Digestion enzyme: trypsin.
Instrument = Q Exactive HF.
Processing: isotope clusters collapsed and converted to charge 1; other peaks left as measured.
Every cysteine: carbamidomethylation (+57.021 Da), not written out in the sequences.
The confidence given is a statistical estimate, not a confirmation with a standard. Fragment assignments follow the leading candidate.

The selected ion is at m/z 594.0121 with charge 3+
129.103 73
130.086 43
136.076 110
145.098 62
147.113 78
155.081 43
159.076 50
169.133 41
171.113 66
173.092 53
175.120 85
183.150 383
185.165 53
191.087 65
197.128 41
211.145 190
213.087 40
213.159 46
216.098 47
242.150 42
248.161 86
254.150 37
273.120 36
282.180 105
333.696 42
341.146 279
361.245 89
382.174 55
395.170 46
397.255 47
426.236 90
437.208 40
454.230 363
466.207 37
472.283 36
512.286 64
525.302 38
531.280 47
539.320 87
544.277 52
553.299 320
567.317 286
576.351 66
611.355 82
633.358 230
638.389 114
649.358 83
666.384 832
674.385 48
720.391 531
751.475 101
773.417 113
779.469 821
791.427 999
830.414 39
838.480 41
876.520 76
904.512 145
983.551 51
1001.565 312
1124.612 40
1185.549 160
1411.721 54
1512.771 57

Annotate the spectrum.
147.113,y1 +K
248.161,y2 +T
361.245,y3 +L
633.358,y6 +GSQ
720.391,y7 +S
791.427,y8 +A
904.512,y9 +I
1001.565,y10 +P
211.145,b2 +LP
454.230,b4 +DQ
567.317,b5 +I
666.384,b6 +V
779.469,b7 +I
876.520,b8 +P
129.103,y1-H2O
130.086,y1-NH3
472.283,y4-NH3
773.417,y8-H2O
983.551,y10-H2O
437.208,b4-NH3
649.358,b6-NH3
183.150,a2
426.236,a4
539.320,a5
638.389,a6
751.475,a7
159.076,int. AS
185.165,int. IV-CO
213.087,int. PD
213.159,int. IV
216.098,int. SQ
242.150,int. QI
273.120,int. GSQ
282.180,int. PIA
341.146,int. PDQ
553.299,int. PDQIV

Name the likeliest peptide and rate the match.
LPDQIVIPIASGSQLTK
Chance of being right: 0.99

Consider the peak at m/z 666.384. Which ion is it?
You are looking at b6 at m/z 666.384, which corresponds to the first 6 residues (LPDQIV), charge 1+.

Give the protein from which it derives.
Threonine synthase (thrC3, A0ABY3Z0Q9), residues 248 to 264.

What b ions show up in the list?
b2, b4, b5, b6, b7 and b8.